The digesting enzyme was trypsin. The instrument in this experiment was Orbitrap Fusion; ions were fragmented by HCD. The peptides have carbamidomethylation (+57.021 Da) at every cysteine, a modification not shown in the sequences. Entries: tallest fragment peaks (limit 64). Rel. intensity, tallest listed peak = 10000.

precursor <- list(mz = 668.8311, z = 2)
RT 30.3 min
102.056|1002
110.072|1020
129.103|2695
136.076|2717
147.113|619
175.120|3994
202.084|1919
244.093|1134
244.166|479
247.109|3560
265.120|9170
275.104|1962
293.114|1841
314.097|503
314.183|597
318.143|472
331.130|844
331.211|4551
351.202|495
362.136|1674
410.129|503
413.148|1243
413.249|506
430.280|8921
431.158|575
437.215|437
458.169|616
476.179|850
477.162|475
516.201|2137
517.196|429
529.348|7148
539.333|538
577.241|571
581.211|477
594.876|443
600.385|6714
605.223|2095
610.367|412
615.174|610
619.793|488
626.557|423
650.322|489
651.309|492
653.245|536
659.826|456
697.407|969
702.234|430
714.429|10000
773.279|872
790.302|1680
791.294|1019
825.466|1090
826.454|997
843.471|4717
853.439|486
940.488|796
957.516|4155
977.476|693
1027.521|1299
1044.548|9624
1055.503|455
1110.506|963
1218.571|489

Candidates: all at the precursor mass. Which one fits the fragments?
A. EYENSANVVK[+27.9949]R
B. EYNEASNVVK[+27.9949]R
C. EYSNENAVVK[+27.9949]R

Choice C, EYSNENAVVK[+27.9949]R. b and y ions matched: 7 for A, 6 for B and 10 for C.

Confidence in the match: probable
Annotation: y1 at 175.12; y2 at 331.21; y3 at 430.28; y4 at 529.35; y5 at 600.39; y6 at 714.43; y7 at 843.47; y8 at 957.52; y9 at 1044.55; b2 at 293.11; y2-NH3 at 314.18; y3-NH3 at 413.25; y6-NH3 at 697.41; y7-H2O at 825.47; y7-NH3 at 826.45; y8-NH3 at 940.49; y9-NH3 at 1027.52; b2-H2O at 275.10; b3-H2O at 362.14; b4-H2O at 476.18; b4-NH3 at 477.16; b5-H2O at 605.22; b7-H2O at 790.30; b7-NH3 at 791.29; a1 at 102.06; a2 at 265.12; prec-H2O(2+) at 659.83; int SN at 202.08; int NE at 244.09; immonium Y at 136.08